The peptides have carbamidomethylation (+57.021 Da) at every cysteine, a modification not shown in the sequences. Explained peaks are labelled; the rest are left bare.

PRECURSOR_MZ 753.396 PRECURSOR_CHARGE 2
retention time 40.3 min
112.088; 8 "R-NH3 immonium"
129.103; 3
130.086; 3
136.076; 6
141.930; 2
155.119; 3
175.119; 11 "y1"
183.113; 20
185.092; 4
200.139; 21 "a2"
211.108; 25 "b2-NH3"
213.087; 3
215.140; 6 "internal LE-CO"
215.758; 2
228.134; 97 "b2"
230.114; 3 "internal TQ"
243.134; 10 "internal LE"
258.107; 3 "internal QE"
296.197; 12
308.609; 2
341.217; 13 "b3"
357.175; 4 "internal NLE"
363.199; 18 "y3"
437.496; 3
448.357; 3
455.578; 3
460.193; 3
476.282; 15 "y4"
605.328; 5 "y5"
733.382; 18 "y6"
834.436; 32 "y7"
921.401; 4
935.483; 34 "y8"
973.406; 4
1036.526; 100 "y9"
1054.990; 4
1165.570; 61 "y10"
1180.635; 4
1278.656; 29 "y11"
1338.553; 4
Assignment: LNLETTTQEISTR, firm
Modifications: none
Theoretical neutral mass: 1504.7733 Da
Share of listed intensity explained: 85%
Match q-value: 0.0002
Order not fixed by the main ion series: L1-N2, S11-T12

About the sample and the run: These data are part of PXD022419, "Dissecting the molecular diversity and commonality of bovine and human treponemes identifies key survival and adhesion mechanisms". The sample: organism: Treponema pedis; material: cell pellet. Proteolysis: trypsin. Acquisition was done on Q Exactive.